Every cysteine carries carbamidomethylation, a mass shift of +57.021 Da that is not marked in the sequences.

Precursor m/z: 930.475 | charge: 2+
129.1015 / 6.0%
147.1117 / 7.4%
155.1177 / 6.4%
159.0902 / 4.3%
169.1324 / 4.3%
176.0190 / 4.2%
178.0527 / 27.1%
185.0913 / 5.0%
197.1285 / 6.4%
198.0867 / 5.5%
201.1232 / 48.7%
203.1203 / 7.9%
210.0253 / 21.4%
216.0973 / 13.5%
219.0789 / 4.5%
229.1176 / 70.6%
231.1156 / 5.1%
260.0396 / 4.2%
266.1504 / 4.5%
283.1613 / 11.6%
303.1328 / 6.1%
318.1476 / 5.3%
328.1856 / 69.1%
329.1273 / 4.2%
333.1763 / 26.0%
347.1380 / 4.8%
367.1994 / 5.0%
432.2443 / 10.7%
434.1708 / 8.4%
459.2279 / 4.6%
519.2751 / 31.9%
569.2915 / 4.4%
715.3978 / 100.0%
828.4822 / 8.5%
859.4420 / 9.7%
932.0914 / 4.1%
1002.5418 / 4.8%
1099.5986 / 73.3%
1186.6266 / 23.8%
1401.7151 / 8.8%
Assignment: DIVMSQSPSSLPVSVGEK
Reliability: 0.99
Elemental formula: C79H134N20O29S; Monoisotopic mass: 1858.9346 Da; Matched intensity: 84%; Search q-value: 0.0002; Protein match: CC49 Fab (Igkv8-30, A2NC20); Taxon: Mus musculus; Termini: one end was not made by the enzyme
Peak assignments: 129.1015 y1-H2O, 147.1117 y1, 169.1324 internal-PV-CO, 185.0913 internal-SP, 197.1285 internal-PV, 198.0867 internal-SQ-H2O, 201.1232 a2, 203.1203 internal-VM-CO, 216.0973 internal-SQ, 219.0789 internal-MS, 229.1176 b2, 231.1156 internal-VM, 318.1476 internal-VMS, 328.1856 b3, 329.1273 internal-MSQ-H2O, 333.1763 y3, 347.1380 internal-MSQ, 432.2443 y4, 434.1708 internal-MSQS, 459.2279 b4, 519.2751 y5, 569.2915 internal-PVSVGE, 715.3978 y7, 828.4822 y8, 1002.5418 y10, 1099.5986 y11, 1186.6266 y12, 1401.7151 y14

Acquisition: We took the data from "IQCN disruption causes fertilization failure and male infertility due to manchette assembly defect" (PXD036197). Species of origin: Mus musculus. The study examines how loss of the IQ-motif protein IQCN causes sperm head defects and fertilization failure. Calmodulin was immunoprecipitated from testes of wild-type and Iqcn knockout mice (two per group) and co-precipitated proteins were quantified label-free by LC-MS to find calmodulin-binding proteins altered by IQCN loss. Sample conditions: strain: C57BL/6J; material: testis; time: 8 weeks of age; extract: calmodulin immunoprecipitation eluate. Digestion of the proteins employed trypsin. Instrument used: Q Exactive HF. Charge deconvolution was applied to those fragments whose charge was readable.